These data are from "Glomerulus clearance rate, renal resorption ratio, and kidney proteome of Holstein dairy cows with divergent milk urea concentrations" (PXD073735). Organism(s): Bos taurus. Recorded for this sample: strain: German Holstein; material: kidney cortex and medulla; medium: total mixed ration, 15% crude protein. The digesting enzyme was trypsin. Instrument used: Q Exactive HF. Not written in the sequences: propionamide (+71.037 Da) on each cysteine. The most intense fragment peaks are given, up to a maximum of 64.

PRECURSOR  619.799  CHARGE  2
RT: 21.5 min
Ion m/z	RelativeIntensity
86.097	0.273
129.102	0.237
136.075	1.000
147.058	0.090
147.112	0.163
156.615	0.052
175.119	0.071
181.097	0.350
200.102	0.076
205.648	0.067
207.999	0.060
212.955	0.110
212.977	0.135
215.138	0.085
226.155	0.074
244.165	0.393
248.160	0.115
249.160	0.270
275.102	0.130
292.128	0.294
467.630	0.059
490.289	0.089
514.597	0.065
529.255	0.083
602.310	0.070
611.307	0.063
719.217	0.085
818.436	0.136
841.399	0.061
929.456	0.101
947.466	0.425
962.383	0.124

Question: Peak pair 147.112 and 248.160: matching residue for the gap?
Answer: The two peaks differ by 101.048; this matches threonine (T), residue mass 101.048.

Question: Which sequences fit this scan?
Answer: {"YQEAQEEITK": "near certain, 99%"}

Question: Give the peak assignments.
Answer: [(86.097, "imm(L/I)"), (129.102, "y1-H2O"), (136.075, "imm(Y)"), (147.112, "y1"), (200.102, "int. AQ"), (215.138, "int. IT"), (248.160, "y2"), (275.102, "b2-NH3"), (292.128, "b2"), (490.289, "y4"), (529.255, "y9-H2O(2+)"), (929.456, "y8-H2O"), (947.466, "y8")]

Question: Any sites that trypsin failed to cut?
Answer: No missed cleavages.

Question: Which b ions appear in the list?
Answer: b2.

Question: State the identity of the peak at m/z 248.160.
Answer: For m/z 248.160, the assignment is y2: the last 2 residues (TK), charge 1+.